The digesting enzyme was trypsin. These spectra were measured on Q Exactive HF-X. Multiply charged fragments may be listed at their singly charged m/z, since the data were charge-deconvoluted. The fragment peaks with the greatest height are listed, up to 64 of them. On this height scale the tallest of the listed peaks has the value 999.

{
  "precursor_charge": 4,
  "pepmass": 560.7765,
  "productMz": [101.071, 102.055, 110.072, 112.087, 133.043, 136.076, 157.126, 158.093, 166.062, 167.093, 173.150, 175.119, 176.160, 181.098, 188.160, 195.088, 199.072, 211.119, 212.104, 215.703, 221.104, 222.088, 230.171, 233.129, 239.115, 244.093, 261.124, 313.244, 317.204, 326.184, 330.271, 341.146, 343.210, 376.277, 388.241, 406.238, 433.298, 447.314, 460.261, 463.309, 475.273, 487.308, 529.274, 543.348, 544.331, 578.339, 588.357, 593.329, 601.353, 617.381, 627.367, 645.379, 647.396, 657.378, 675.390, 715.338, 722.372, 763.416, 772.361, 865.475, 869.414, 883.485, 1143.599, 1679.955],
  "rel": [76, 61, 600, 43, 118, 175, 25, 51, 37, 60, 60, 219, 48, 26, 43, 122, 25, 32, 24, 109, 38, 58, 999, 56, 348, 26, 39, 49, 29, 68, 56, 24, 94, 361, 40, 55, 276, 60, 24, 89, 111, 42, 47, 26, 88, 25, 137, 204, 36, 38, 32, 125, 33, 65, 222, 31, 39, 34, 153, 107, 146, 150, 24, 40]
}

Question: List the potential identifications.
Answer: THTGEK[+229.1629]PYQC[+57.0215]SEC[+57.0215]GK[+229.1629] (confident)

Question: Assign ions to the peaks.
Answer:
m/z 101.071: imm Q
m/z 102.055: imm E
m/z 110.072: imm H
m/z 133.043: imm C(cam)
m/z 136.076: imm Y
m/z 211.119: a(2)
m/z 221.104: b(2)-H2O
m/z 230.171: intact tag
m/z 239.115: b(2)
m/z 376.277: y(1)
m/z 433.298: y(2)
m/z 544.331: int GEK[+229.1629]
m/z 593.329: y(3)
m/z 645.379: int TGEK[+229.1629]
m/z 722.372: y(4)
m/z 865.475: b(6)-H2O
m/z 883.485: b(6)
m/z 1143.599: b(8)

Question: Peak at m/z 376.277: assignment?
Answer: The identity of the m/z 376.277 peak is y(1): the last residue (K), charge 1+.